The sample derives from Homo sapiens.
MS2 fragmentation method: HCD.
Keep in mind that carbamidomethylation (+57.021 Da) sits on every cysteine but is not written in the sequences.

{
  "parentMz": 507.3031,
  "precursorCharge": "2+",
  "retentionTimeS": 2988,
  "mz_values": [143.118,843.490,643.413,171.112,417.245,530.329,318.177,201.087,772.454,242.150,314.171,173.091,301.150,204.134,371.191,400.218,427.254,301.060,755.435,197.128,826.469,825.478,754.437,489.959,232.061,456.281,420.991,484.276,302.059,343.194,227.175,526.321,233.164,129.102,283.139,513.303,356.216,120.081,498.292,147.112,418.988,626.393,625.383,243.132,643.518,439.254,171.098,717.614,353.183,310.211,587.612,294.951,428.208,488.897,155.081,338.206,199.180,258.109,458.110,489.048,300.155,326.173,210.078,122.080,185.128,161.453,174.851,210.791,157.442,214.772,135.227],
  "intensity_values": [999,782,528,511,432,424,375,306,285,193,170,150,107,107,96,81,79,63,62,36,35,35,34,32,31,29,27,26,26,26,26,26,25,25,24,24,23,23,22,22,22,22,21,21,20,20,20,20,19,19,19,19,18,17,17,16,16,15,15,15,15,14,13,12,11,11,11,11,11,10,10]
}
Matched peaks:
147.112: y1
204.134: y2
318.177: y3
417.245: y4
530.329: y5
643.413: y6
772.454: y7
843.490: y8
171.112: b2
242.150: b3
371.191: b4
484.276: b5
129.102: y1-18
301.150: y3-17
400.218: y4-17
513.303: y5-17
755.435: y7-17
825.478: y8-18
826.469: y8-17
353.183: b4-18
143.118: a2
456.281: a5
498.292: prec-18(2+)
173.091: internal AE-28
185.128: internal IA
199.180: internal LL-28
201.087: internal AE
227.175: internal LL
243.132: internal EL
314.171: internal IAE
338.206: internal ELL-18
356.216: internal ELL
427.254: internal IAEL
ID: GIAELLVNGK, 99%
PTMs: none | Elemental formula: C45H80N12O14 | Calculated mass: 1012.5917 Da | Explained intensity: 88% | Backbone bonds with an ion: 8 of 9 | Taxon: Homo sapiens | Measured neutral mass: 1012.592 Da